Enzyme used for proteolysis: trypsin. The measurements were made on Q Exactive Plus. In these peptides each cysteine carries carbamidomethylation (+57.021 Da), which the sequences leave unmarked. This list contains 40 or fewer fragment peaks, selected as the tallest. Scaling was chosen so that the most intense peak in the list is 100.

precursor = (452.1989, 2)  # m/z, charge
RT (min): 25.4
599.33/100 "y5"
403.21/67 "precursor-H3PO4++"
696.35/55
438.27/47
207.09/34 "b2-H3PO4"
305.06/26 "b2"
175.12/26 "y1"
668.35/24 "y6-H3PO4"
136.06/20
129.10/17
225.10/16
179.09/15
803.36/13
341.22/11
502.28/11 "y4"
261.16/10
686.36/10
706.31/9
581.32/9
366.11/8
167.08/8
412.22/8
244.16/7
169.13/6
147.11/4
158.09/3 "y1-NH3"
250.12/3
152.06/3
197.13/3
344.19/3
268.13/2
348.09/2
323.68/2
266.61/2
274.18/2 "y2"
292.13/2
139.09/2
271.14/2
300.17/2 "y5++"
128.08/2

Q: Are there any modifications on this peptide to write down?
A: Yes, the following: phosphorylation on S2.

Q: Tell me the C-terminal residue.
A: Arginine, written R.

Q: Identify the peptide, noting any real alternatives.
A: HS(ph)PPMVR, 0.99

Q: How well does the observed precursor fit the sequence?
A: We calculate m/z 452.1990, so the error is -0.1 ppm.